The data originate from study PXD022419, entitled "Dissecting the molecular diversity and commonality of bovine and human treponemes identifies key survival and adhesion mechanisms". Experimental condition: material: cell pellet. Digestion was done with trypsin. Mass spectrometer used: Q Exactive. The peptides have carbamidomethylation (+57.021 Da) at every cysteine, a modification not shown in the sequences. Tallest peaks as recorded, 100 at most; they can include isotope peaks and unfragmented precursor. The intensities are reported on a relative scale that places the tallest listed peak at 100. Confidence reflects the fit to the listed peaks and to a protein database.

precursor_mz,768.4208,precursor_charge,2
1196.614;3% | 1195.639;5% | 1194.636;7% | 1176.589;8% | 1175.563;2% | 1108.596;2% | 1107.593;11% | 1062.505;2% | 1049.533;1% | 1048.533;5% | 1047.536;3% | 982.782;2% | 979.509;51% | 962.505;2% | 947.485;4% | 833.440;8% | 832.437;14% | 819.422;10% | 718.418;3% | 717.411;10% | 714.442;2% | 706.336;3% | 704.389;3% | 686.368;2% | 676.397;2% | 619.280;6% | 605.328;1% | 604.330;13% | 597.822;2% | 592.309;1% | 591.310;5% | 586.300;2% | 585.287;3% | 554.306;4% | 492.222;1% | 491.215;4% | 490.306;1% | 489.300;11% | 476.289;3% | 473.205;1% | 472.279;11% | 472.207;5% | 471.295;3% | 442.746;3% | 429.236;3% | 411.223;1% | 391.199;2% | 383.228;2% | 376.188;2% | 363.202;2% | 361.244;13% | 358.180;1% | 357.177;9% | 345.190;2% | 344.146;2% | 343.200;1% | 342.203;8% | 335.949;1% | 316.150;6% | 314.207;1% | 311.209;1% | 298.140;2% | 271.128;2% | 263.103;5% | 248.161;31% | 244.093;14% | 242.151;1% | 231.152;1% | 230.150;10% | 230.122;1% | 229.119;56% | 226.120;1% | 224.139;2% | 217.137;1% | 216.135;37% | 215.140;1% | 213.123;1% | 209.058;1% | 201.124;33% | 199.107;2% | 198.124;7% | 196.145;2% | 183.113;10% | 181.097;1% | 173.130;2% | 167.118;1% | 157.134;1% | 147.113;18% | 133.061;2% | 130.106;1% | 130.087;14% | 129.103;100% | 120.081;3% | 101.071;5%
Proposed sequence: LDLSKFDIDQLTK
Certainty: 0.99
Calculated mass: 1534.8243 Da | Matched intensity: 87% | Cleavages seen: 11 of 12 | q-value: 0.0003 | From protein: Multiple sugar transport system substrate-binding protein (HMPREF9195_01391, A0AA87NRL8) | Protein positions: 362-374
Matched peaks:
imm(Q): 101.071
imm(F): 120.081
y1-H2O: 129.103
y1-NH3: 130.087
y1-H2O M+1: 130.106
y1: 147.113
internal SK-H2O: 198.124
a2: 201.124
internal LT: 215.140
internal SK: 216.135
internal SK M+1: 217.137
b2: 229.119
b2 M+1: 230.122
y2-H2O: 230.150
y2-H2O M+1: 231.152
internal QL: 242.151
internal DQ: 244.093
y2: 248.161
internal FD: 263.103
internal DLS-H2O: 298.140
a3: 314.207
internal DLS: 316.150
b3: 342.203
internal QLT: 343.200
internal DID: 344.146
internal SKF-H2O: 345.190
internal IDQ: 357.177
internal IDQ M+1: 358.180
y3: 361.244
internal SKF: 363.202
internal FDI: 376.188
internal KFD: 391.199
b4-H2O: 411.223
b4: 429.236
y4-H2O: 471.295
internal DIDQ: 472.207
y4-NH3: 472.279
internal LSKF: 476.289
y4: 489.300
y4 M+1: 490.306
internal FDID: 491.215
internal FDID M+1: 492.222
y9++: 554.306
y10++: 597.822
y5: 604.330
y5 M+1: 605.328
b12-H2O++: 686.368
b6: 704.389
y6: 717.411
y6 M+1: 718.418
b7: 819.422
y7: 832.437
y7 M+1: 833.440
y8: 979.509
b9: 1047.536
y9: 1107.593
y9 M+1: 1108.596
y10: 1194.636
y10 M+1: 1195.639